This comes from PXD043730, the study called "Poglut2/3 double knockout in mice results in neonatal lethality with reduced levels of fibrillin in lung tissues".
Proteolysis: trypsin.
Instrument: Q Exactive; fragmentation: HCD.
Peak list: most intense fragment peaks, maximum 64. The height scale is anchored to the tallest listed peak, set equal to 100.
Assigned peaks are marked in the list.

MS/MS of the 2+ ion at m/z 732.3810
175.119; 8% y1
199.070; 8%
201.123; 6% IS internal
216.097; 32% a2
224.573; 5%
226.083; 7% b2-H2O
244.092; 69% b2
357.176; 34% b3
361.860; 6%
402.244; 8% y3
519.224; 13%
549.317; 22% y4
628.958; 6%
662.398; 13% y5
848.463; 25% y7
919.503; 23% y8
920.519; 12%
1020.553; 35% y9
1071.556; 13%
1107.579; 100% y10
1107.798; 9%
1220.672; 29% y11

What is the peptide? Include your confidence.
NEISTADAIFVQR, probability 99%

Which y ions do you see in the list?
y1, y3, y4, y5, y7, y8, y9, y10 and y11.

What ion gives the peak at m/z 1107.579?
The peak at m/z 1107.579 is y10: the last 10 residues (STADAIFVQR), charge 1+.

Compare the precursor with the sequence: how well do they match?
+4.0 ppm, based on a calculated m/z of 732.3781.

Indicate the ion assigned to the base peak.
The ion y10 accounts for m/z 1107.579: the last 10 residues (STADAIFVQR), charge 1+.